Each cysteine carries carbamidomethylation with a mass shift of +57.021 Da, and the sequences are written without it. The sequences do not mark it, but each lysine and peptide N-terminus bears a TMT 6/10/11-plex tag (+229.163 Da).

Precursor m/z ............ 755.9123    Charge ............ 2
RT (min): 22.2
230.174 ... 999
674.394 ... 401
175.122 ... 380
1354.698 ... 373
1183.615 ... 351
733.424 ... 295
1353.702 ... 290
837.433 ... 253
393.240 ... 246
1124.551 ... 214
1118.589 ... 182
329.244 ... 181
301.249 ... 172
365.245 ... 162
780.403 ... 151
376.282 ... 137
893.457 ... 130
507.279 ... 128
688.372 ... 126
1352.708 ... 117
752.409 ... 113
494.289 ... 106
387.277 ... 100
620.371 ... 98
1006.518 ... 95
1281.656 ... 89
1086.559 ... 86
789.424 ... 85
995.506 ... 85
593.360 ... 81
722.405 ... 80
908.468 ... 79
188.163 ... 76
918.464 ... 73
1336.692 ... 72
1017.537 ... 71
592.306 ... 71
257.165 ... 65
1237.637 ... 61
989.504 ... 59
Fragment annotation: 175.12 y1, 230.17 tag ion, 257.17 y2-NH3, 365.25 a1, 387.28 y3, 393.24 b1, 494.29 b2, 593.36 b3, 674.39 y6, 722.41 b4, 789.42 y7, 837.43 b5, 908.47 b6, 918.46 y8, 995.51 b7, 1017.54 y9, 1118.59 y10, 1124.55 b8, 1237.64 b9, 1336.69 b10
Peptide: YTVEDASEIVR
Chance of being right: 0.99
Formula: C63[13C]4H108N15[15N]O23 | Calculated mass: 1509.7878 Da | Error: +14.7 ppm | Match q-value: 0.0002 | Protein match: Beta-hexosaminidase 1 (HEXO1, A7WM73) | Precursor neutral mass: 1509.810 Da | Residues the ladder does not order: none

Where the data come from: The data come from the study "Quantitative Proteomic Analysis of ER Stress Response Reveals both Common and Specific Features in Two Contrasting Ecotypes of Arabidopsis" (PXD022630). Organism(s): Arabidopsis thaliana. The peptides result from digestion with trypsin. The measurements used Q Exactive as the mass spectrometer and HCD for fragmentation.